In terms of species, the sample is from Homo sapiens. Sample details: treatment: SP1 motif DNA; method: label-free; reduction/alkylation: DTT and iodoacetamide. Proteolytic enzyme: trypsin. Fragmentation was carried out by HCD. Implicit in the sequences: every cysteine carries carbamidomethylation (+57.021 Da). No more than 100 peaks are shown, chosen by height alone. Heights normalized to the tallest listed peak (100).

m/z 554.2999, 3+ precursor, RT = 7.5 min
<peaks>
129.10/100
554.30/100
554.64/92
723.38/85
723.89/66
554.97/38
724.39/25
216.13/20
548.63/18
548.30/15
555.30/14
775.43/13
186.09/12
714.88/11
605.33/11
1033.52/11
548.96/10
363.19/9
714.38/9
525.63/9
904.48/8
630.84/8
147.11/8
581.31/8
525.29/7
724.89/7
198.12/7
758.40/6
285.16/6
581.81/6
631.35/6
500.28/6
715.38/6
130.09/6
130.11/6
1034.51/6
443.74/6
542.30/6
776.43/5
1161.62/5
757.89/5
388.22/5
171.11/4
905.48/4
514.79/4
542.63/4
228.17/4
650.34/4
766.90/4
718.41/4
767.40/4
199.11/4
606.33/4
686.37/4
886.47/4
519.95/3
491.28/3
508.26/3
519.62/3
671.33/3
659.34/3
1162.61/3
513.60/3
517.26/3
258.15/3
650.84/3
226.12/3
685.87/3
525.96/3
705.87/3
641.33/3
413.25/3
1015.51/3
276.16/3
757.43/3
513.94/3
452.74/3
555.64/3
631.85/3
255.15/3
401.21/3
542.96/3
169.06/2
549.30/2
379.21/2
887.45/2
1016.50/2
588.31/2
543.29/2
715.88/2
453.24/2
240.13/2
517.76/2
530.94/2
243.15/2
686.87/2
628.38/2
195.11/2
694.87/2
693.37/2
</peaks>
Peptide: SKGQVKEEGINKSEK
Chance of being right: 0.99
Modified residues: none
Formula: C69H121N21O26
Explained intensity: 92%
Bonds covered: 14 of 14
Neutral mass: 1659.878 Da
Order not shown by the fragments: none
Ions assigned: y1 (147.11), y2 (276.16), y3 (363.19), y4 (491.28), y5 (605.33), y6 (718.41), y7 (775.43), y7²⁺ (388.22), y8 (904.48), y8²⁺ (452.74), y9 (1033.52), y9²⁺ (517.26), y10 (1161.62), y10²⁺ (581.31), y11²⁺ (630.84), y12²⁺ (694.87), y13²⁺ (723.38), y14³⁺ (525.29), b2 (216.13), b4 (401.21), b5 (500.28), b6 (628.38), b7 (757.43), b7²⁺ (379.21), b8 (886.47), b8²⁺ (443.74), b13²⁺ (693.37), b14²⁺ (757.89), y1-H2O (129.10), y1-NH3 (130.09), y2-H2O (258.15), y8-NH3 (887.45), y9-H2O (1015.51), y9-H2O²⁺ (508.26), y12-H2O²⁺ (685.87), y13-H2O²⁺ (714.38), y13-NH3²⁺ (714.88), b2-H2O (198.12), b2-NH3 (199.11), b3-H2O (255.15), precursor-H2O³⁺ (548.30), precursor-NH3³⁺ (548.63), precursor³⁺ (554.30), internal-GI (171.11), internal-GQ (186.09), internal-VK (228.17), internal-NK (243.15), internal-GQV (285.16), internal-KGQV (413.25), y1-H2O+i (130.11), y8²⁺+i (453.24), y9²⁺+i (517.76), y14³⁺+i (525.63), y14³⁺+2i (525.96), precursor-NH3³⁺+i (548.96), precursor-NH3³⁺+2i (549.30), precursor³⁺+i (554.64), precursor³⁺+2i (554.97), precursor³⁺+3i (555.30), y10²⁺+i (581.81), y5+i (606.33), y11²⁺+i (631.35), y11²⁺+2i (631.85), y12-H2O²⁺+i (686.37), y12-H2O²⁺+2i (686.87), y13-NH3²⁺+i (715.38), y13-NH3²⁺+2i (715.88), y13²⁺+i (723.89), y13²⁺+2i (724.39), y13²⁺+3i (724.89), b14²⁺+i (758.40), y7+i (776.43), y8+i (905.48), y10+i (1162.61)